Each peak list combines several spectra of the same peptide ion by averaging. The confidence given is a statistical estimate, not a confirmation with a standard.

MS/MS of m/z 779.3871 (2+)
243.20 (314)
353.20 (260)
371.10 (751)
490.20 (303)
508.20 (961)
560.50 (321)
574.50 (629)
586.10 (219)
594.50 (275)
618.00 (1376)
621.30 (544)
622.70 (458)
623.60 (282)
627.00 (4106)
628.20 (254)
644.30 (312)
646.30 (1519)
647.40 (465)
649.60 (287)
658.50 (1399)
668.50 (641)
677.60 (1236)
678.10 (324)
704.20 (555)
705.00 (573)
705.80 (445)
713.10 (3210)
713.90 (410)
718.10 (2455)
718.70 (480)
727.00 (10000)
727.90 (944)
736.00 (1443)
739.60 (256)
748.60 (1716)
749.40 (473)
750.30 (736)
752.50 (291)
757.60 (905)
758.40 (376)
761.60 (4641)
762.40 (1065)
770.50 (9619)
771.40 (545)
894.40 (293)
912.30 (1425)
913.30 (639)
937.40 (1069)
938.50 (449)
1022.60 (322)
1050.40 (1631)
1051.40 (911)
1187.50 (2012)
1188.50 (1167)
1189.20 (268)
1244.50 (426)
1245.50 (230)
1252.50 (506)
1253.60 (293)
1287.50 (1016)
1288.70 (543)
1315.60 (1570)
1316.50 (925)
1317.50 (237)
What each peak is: 243.20: y2 +HS; 371.10: y4 +GA; 508.20: y5 +H; 621.30: y6 +L; 912.30: y9 +PGH; 1252.50: y12 +PSR; 627.00: y12^2; 677.60: y13^2 +T; 646.30: b6; 937.40: b9 +PGH; 1050.40: b10 +L; 1187.50: b11 +H; 1244.50: b12 +G; 1315.60: b13 +A; 658.50: b13^2; 727.00: b14^2 +H; 894.40: y9-H2O; 618.00: y12-H2O^2; 770.50: precursor-H2O^2; 647.40: b6 M+1; 913.30: y9 M+1; 938.50: b9 M+1; 1051.40: b10 M+1; 1188.50: b11 M+1; 1245.50: b12 M+1; 1253.60: y12 M+1; 1316.50: b13 M+1
Assignment: GFTPSRPGHLHGAHS
Assignment confidence: 99%
Modifications: none | Explained intensity: 62% | Backbone bonds with an ion: 9 of 14 | Source protein: D-amino acid dehydrogenase (dadA, P0A6J5) | Location: 418-432 | Organism: Escherichia coli

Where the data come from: The sample under study is from Escherichia coli. Note that fragmentation was by CID. Fragment masses are of low resolution, good to about 0.5 m/z.